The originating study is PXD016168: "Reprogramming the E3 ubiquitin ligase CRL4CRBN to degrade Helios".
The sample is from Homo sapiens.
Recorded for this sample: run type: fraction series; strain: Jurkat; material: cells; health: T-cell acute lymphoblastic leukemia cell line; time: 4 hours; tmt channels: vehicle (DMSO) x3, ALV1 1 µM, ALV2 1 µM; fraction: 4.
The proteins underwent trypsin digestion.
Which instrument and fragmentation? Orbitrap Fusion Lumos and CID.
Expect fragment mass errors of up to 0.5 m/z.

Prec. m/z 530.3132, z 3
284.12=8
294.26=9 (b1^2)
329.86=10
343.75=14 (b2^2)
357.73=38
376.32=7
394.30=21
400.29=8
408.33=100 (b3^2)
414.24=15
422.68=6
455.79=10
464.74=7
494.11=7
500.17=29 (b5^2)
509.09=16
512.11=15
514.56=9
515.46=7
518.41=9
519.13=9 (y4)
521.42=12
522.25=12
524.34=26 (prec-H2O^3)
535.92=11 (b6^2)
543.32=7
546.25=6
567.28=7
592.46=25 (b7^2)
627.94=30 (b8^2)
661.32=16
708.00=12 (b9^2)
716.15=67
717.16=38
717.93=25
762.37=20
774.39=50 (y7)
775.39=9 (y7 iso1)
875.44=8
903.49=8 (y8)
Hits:
1) (+229.16)-K(+229.16)VEPSALAC(+57.02)R	high
Mods: a TMT 6/10/11-plex tag on the N-terminus, a TMT 6/10/11-plex tag on K1 and carbamidomethylation on C9; Formula: C63[13C]8H123N17[15N]2O19S; Share of listed intensity explained: 45%; Cleavages seen: 8 of 9; Species: Homo sapiens; Precursor neutral mass: 1587.918 Da; Order taken from the database: P4-S5